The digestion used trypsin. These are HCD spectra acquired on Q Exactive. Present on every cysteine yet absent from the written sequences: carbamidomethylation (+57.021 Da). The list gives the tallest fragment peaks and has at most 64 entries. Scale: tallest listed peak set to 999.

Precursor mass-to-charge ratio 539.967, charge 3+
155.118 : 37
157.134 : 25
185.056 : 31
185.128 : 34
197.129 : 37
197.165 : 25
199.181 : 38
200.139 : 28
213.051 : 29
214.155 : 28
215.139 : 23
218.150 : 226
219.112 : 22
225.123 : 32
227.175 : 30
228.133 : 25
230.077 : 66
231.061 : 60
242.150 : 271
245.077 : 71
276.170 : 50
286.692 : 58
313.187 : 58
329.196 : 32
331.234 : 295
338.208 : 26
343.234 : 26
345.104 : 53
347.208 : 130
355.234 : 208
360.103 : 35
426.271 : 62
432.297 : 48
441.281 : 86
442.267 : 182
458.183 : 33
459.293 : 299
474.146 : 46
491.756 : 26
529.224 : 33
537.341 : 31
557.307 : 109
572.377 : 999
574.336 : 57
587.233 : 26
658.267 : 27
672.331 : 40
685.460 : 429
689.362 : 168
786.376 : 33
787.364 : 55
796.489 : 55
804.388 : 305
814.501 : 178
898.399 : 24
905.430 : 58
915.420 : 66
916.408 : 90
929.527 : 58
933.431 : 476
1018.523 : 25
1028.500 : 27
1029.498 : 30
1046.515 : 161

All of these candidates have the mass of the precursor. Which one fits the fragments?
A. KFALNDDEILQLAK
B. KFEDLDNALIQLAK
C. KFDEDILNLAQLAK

Final answer: A, KFALNDDEILQLAK.

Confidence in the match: almost certain, 99%
Assigned peaks: y2 at 218.150, y3 at 331.234, y4 at 459.293, y5 at 572.377, y5++ at 286.692, y6 at 685.460, y6++ at 343.234, y7 at 814.501, y8 at 929.527, b2 at 276.170, b3 at 347.208, b5 at 574.336, b6 at 689.362, b7 at 804.388, b8 at 933.431, b9 at 1046.515, y2-H2O at 200.139, y4-H2O at 441.281, y4-NH3 at 442.267, y7-H2O at 796.489, b3-H2O at 329.196, b5-NH3 at 557.307, b6-NH3 at 672.331, b7-H2O at 786.376, b7-NH3 at 787.364, b8-H2O at 915.420, b8-NH3 at 916.408, b9-H2O at 1028.500, a8 at 905.430, a9 at 1018.523, internal AL-CO at 157.134, internal AL at 185.128, internal IL-CO at 199.181, internal LQ-CO at 214.155, internal FA at 219.112, internal IL at 227.175, internal LN at 228.133, internal ND at 230.077, internal DD at 231.061, internal LQ at 242.150, internal DE at 245.077, internal QLA at 313.187, internal NDD at 345.104, internal ILQ at 355.234, internal DDE at 360.103, internal LQLA at 426.271, internal NDDE at 474.146, b9-H2O isotope at 1029.498